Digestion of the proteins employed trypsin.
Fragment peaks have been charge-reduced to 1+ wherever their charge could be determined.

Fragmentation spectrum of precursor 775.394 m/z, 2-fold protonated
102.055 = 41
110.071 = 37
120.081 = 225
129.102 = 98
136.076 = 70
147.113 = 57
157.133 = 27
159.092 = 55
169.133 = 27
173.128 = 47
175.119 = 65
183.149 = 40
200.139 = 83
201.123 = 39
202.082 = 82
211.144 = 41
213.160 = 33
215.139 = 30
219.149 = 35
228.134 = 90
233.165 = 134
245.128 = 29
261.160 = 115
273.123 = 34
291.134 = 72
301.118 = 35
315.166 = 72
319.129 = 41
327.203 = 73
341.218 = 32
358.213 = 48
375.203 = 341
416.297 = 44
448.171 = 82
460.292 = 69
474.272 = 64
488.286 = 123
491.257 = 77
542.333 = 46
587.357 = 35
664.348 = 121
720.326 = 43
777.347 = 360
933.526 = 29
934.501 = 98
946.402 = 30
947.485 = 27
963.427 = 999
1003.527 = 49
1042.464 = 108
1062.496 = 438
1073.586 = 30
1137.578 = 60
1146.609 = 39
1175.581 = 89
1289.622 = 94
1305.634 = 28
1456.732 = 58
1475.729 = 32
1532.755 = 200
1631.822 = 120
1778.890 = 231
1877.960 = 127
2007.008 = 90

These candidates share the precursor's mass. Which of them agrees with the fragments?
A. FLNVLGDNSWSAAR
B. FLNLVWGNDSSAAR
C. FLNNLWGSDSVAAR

Option B. The counts of b and y ions that match are 8 for A, 12 for B and 5 for C.

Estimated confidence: 99%
Peaks accounted for: imm. F 120.081, imm. W 159.092, y1 175.119, internal LN-CO 200.139, internal LV 213.160, internal LN 228.134, a2 233.165, b2 261.160, internal NLV 327.203, internal LNL 341.218, b3 375.203, a4 460.292, b4 488.286, y5 491.257, b5 587.357, y7 720.326, y8 777.347, y9-NH3 946.402, y9 963.427, y10 1062.496, y11 1175.581, y12 1289.622